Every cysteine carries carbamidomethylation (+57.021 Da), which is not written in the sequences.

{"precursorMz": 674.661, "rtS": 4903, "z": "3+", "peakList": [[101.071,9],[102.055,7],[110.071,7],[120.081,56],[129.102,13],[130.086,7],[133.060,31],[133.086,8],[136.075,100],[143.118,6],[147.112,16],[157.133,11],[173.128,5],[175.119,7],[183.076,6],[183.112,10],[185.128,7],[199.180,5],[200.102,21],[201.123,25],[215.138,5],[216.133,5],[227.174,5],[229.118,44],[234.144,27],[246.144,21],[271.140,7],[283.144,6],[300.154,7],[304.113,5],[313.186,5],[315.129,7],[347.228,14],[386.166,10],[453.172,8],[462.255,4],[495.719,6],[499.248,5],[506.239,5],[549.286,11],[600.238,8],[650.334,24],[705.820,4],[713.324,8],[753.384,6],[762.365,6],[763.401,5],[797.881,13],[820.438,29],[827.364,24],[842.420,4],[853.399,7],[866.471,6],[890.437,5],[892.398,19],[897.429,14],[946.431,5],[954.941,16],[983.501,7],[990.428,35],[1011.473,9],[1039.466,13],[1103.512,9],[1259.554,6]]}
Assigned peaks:
147.11 → y1
234.14 → y2
347.23 → y3
462.26 → y4
549.29 → y5
650.33 → y6
820.44 → y8
983.50 → y9
705.82 → y12++
762.37 → y13++
797.88 → y14++
897.43 → y16++
954.94 → y17++
229.12 → b2
300.15 → b3
499.25 → b5
892.40 → b8
1039.47 → b9
1259.55 → b11
129.10 → y1-H2O
130.09 → y1-NH3
216.13 → y2-H2O
853.40 → y15-NH3++
946.43 → y17-NH3++
201.12 → a2
1011.47 → a9
157.13 → internal-AI-CO
185.13 → internal-AI
200.10 → internal-AQ
215.14 → internal-LT
271.14 → internal-AQA
304.11 → internal-TSD
313.19 → internal-QAI
315.13 → internal-DAQ
386.17 → internal-DAQA
101.07 → imm Q
102.06 → imm E
120.08 → imm F
136.08 → imm Y
Peptide: IDAQAIEEFYGLTSDISK with a sodium ion in place of a proton (+21.982 Da); the site is not settled - 90%
Neutral mass: 2020.961 Da

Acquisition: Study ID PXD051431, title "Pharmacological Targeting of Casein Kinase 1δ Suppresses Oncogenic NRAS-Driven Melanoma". The biological material was derived from Homo sapiens. Experimental condition: material: cells; treatment: bait: FLAG-S-USP46; extract: tandem affinity purification (anti-FLAG then S-protein). Cleaved with trypsin. The fragmentation method was HCD, and the measurements were made on Q Exactive.